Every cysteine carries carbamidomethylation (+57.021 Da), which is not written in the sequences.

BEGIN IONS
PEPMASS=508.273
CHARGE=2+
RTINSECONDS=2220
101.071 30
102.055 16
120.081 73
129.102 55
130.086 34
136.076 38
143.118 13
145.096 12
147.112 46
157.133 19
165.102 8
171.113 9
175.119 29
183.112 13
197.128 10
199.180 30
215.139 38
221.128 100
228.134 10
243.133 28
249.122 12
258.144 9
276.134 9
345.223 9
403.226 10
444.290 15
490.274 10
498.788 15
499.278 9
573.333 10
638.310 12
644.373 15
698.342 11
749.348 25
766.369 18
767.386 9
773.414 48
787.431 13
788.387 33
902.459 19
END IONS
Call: LEEAEVVAR
Confidence: confident, 99%
Explained intensity: 25%; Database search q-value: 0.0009; Precursor neutral mass: 1014.531 Da; Residues whose order the peaks leave open: V7-A8
Assigned peaks: 773.414 y7 | 215.139 a2 | 175.119 y1 | 243.133 b2 | 902.459 y8 | 102.055 imm(E) | 644.373 y6 | 444.290 y4 | 573.333 y5 | 345.223 y3

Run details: Biological source: Marchantia polymorpha. Sample conditions: run type: fraction series; material: thallus with rhizoids; pooled conditions: Tak-1, Tak-2, Mpfer-1, Mpmri-1; extract: strong cation exchange fractionation; fraction: SCX fraction 5. Cleavage enzyme: trypsin. Which instrument and fragmentation? Q Exactive Plus and HCD.